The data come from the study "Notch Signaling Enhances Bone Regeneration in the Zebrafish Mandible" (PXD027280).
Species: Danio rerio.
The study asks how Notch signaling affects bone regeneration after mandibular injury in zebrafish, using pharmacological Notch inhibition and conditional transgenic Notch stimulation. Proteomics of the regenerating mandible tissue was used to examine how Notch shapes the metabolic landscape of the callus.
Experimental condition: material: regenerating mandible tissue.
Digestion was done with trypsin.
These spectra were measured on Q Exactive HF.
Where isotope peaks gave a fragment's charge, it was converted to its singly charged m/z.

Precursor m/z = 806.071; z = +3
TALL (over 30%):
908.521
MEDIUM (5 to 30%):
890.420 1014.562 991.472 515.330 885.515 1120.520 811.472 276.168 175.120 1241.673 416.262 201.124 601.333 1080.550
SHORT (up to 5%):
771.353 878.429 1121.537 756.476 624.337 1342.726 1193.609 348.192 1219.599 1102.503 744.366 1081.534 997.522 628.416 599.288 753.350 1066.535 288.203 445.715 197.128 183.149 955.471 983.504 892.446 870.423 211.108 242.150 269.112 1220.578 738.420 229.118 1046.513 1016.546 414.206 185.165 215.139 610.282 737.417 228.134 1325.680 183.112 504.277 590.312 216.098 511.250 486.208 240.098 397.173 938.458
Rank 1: EVDAEQVVLTLVETPSSDLDTR
How sure: 0.99
Modifications: none | Theoretical neutral mass: 2415.2017 Da | Species: Danio rerio | Neutral mass: 2415.191 Da | Order taken from the database: E1-V2, D3-V7, T10-V12, P15-D18, L19-D20
Peak assignments: 175.120 -> y1, 201.124 -> a2, 211.108 -> b2-H2O, 229.118 -> b2, 276.168 -> y2, 397.173 -> b4-H2O, 445.715 -> y8++, 504.277 -> y4, 753.350 -> b7-H2O, 771.353 -> b7, 870.423 -> b8, 890.420 -> y8, 983.504 -> b9, 991.472 -> y9, 1066.535 -> b10-H2O, 1102.503 -> y10-H2O, 1120.520 -> y10